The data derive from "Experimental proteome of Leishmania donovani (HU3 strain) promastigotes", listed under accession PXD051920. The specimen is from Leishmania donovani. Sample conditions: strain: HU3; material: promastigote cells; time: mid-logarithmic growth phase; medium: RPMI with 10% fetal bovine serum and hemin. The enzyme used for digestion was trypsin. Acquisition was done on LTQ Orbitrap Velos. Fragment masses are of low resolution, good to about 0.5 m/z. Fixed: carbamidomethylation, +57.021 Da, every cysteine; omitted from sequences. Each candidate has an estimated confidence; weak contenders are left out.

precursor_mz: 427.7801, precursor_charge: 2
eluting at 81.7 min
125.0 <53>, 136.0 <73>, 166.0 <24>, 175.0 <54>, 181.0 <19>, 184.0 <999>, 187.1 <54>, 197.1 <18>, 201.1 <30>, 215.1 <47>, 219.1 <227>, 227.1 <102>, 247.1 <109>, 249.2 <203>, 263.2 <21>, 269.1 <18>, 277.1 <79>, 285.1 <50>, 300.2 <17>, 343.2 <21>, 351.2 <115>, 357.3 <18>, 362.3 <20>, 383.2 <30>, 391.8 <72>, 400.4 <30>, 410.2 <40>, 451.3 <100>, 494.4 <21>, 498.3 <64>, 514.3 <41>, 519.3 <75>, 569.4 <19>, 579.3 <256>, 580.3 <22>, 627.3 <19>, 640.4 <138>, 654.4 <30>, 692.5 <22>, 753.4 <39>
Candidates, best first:
  TLAAPIIR (prob. 90%)
Precursor error: +8.3 ppm; Backbone bonds with an ion: 4 of 7; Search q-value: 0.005; Protein: sphinganine-1-phosphate aldolase (CGC20_6625, A0A3Q8IS31); Taxon: Leishmania donovani; Order taken from the database: P5-I7
Fragment annotation:
125.0 <53> (?), 136.0 <73> (?), 166.0 <24> (?), 175.0 <54> (y1), 181.0 <19> (?), 184.0 <999> (?), 187.1 <54> (a2), 197.1 <18> (b2-H2O), 201.1 <30> (?), 215.1 <47> (b2), 219.1 <227> (?), 227.1 <102> (?), 247.1 <109> (?), 249.2 <203> (?), 263.2 <21> (?), 269.1 <18> (?), 277.1 <79> (?), 285.1 <50> (?), 300.2 <17> (?), 343.2 <21> (?), 351.2 <115> (?), 357.3 <18> (b4), 362.3 <20> (?), 383.2 <30> (y3-H2O), 391.8 <72> (?), 400.4 <30> (?), 410.2 <40> (?), 451.3 <100> (?), 494.4 <21> (?), 498.3 <64> (y4), 514.3 <41> (?), 519.3 <75> (?), 569.4 <19> (?), 579.3 <256> (?), 580.3 <22> (?), 627.3 <19> (?), 640.4 <138> (y6), 654.4 <30> (?), 692.5 <22> (?), 753.4 <39> (y7)